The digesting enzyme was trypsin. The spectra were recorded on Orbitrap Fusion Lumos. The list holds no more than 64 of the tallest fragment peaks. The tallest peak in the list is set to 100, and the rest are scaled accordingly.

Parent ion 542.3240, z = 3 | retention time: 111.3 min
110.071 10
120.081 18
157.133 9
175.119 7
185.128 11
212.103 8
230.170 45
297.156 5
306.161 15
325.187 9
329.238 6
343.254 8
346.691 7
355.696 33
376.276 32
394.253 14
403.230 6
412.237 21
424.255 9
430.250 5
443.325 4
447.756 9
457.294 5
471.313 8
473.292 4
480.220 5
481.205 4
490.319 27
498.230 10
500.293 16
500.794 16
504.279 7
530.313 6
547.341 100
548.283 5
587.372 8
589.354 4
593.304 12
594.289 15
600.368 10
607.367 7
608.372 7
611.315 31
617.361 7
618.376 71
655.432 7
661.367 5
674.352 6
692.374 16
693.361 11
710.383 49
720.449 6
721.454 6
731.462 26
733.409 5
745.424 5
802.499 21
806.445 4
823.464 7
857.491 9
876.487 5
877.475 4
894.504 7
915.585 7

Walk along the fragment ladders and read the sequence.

The 3+ precursor at m/z 542.3240 corresponds to a neutral mass of 1623.950 Da.

y series read C-terminus first; origin at water plus a proton (19.018):
y1 376.276: +357.258 = K(+229.16)
y2 490.319: +114.043 = N
y3 547.341: +57.022 = G
y4 618.376: +71.035 = A
y5 731.462: +113.086 = L/I
y6 802.499: +71.037 = A
y7 915.585: +113.086 = L/I
The gap from the last y ion to the whole peptide (MH+) is 709.37, which corresponds to an unresolved gap

Series: b; read from: N-terminus; start: a proton (1.007):
b ion 498.230: +497.223 = an unresolved gap
b ion 611.315: +113.085 = L/I
b ion 710.383: +99.068 = V
b ion 823.464: +113.081 = L/I
b ion 894.504: +71.040 = A

These steps get as far as <497.223>LVLALAGNK(tmt), leaving the gaps open. I and L are not distinguished.

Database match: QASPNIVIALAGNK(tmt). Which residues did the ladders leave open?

The gap of 497.223 is QASPN, calculated 497.223.
Calculated mass 1623.951 Da; observed 1623.950 Da.

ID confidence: secure, 99%
Ion assignments:
376.28 → y1
490.32 → y2
547.34 → y3
618.38 → y4
731.46 → y5
802.50 → y6
915.59 → y7
498.23 → b5
611.32 → b6
710.38 → b7
823.46 → b8
894.50 → b9
473.29 → y2-NH3
530.31 → y3-NH3
600.37 → y4-H2O
480.22 → b5-H2O
481.21 → b5-NH3
593.30 → b6-H2O
594.29 → b6-NH3
692.37 → b7-H2O
693.36 → b7-NH3
806.45 → b8-NH3
876.49 → b9-H2O
877.48 → b9-NH3
157.13 → internal IA-CO
185.13 → internal IA
212.10 → internal PN
325.19 → internal PNI
424.26 → internal PNIV
230.17 → tag ion